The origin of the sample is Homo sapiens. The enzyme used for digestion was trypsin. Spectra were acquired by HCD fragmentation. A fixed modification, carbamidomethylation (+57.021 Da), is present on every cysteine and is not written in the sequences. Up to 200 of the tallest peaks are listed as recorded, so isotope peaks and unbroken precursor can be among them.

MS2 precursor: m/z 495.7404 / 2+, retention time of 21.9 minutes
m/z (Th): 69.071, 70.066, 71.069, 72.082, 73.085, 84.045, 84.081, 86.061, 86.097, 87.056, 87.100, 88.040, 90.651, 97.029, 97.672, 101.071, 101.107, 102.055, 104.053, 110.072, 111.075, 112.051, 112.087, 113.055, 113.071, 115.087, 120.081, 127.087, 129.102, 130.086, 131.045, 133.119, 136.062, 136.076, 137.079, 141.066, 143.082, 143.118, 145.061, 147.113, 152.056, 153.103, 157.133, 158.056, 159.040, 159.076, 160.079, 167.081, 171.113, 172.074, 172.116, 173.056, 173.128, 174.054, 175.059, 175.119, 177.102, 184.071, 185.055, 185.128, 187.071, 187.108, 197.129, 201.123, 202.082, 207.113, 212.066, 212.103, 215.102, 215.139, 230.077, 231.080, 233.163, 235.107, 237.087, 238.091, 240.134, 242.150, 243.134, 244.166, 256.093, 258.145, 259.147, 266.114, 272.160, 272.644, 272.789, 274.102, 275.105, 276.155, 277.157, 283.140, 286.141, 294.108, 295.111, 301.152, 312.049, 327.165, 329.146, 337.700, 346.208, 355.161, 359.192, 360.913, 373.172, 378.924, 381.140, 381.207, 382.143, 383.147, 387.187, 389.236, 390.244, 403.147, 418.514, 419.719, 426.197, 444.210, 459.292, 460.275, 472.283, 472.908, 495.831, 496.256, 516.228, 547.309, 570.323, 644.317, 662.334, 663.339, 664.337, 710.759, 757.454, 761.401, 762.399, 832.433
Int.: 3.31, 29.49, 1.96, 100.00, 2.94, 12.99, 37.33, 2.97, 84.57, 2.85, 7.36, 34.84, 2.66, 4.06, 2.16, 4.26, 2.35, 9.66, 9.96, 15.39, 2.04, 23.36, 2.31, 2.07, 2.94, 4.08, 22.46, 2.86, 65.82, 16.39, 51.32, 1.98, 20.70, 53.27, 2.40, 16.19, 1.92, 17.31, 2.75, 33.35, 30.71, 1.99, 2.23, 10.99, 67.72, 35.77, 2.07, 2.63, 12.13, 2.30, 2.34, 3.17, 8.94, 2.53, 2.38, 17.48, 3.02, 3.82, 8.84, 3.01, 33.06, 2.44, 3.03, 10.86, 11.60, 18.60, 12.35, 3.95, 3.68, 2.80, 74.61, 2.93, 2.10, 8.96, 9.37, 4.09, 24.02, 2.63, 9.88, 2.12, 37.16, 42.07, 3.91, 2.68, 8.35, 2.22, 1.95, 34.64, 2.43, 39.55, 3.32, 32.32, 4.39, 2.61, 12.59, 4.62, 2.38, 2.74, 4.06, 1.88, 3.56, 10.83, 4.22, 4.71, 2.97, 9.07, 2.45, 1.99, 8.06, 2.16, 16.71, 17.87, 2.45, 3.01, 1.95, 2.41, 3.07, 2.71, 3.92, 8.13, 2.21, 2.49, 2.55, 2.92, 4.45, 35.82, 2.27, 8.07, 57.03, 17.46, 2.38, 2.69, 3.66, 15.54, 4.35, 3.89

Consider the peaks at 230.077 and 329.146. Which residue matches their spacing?
Gap of 99.069 observed, consistent with residue mass 99.068 for valine (V).

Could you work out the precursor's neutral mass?
989.466 Da, obtained as 2 × (m/z − 1.00728).

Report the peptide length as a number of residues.
9 residues long.

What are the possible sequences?
(carb)-DAVDSAIEK - 0.99

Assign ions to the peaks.
72.082: imm V, 73.085: imm V iso1, 84.045: imm E-H2O, 84.081: imm K-NH3, 86.097: imm L/I, 87.100: imm L/I iso1, 88.040: imm D, 101.107: imm K, 102.055: imm E, 129.102: y1-H2O, 130.086: y1-NH3, 131.045: a1, 141.066: internal SA-H2O, 143.118: internal AV-CO, 147.113: y1, 157.133: internal AI-CO, 159.040: b1, 159.076: internal SA, 160.079: internal SA iso1, 171.113: internal AV, 172.116: internal AV iso1, 185.128: internal AI, 187.108: internal VD-CO, 202.082: a2, 212.066: b2-H2O, 215.102: internal VD, 215.139: internal IE-CO, 230.077: b2, 231.080: b2 iso1, 243.134: internal IE, 256.093: internal DSA-H2O, 258.145: y2-H2O, 259.147: y2-H2O iso1, 272.160: internal SAI, 274.102: internal DSA, 275.105: internal DSA iso1, 276.155: y2, 277.157: y2 iso1, 286.141: internal AVD, 301.152: a3, 329.146: b3, 373.172: internal AVDS, 381.207: y7++, 387.187: internal DSAI, 389.236: y3, 460.275: y4, 547.309: y5, 644.317: y6-H2O, 662.334: y6, 663.339: y6 iso1, 664.337: y6 iso2, 761.401: y7, 762.399: y7 iso1, 832.433: y8